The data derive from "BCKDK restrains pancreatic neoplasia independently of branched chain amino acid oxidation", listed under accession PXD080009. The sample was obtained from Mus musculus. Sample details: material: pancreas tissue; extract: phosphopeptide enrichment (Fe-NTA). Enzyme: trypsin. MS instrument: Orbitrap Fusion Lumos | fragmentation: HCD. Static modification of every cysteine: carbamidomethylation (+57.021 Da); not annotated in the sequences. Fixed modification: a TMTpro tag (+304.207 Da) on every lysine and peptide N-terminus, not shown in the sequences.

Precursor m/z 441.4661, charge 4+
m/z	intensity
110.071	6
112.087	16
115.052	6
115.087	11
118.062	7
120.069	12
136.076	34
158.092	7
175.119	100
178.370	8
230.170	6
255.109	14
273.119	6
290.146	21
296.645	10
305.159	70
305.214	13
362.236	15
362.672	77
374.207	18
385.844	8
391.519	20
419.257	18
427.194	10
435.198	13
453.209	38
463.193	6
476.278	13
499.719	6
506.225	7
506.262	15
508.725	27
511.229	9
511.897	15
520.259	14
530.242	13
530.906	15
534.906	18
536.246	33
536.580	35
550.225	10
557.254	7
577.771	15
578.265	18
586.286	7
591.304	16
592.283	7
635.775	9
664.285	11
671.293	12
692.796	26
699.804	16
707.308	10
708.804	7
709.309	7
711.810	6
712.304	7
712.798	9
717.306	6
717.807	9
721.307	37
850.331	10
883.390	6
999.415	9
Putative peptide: GGGDRYEDRYDR, 0.99
Mods: only the fixed ones
Chemical formula: C67[13C]7H112N22[15N]2O26
Calculated monoisotopic mass: 1761.8355 Da
Error: -0.1 ppm
Matched intensity: 64%
Cleavages seen: 11 of 11
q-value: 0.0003
Protein's organism: Mus musculus
Neutral mass: 1761.835 Da
Peak annotations: 112.087 (immonium R-NH3), 136.076 (immonium Y), 158.092 (y1-NH3), 175.119 (y1), 273.119 (y2-NH3), 290.146 (y2), 296.645 (y4-NH3++), 305.159 (y4++), 305.214 (tag ion), 362.236 (b1), 362.672 (y5++), 374.207 (b5++), 391.519 (y8+++), 419.257 (b2), 427.194 (y6++), 435.198 (y3-H2O), 453.209 (y3), 476.278 (b3), 499.719 (y7-H2O++), 508.725 (y7++), 520.259 (b7++), 550.225 (internal-DRYD), 577.771 (b8++), 578.265 (y8-NH3++), 591.304 (b4), 592.283 (y4-NH3), 635.775 (y9-NH3++), 664.285 (y10-NH3++), 692.796 (y11-NH3++), 707.308 (y5-NH3), 999.415 (y7-NH3)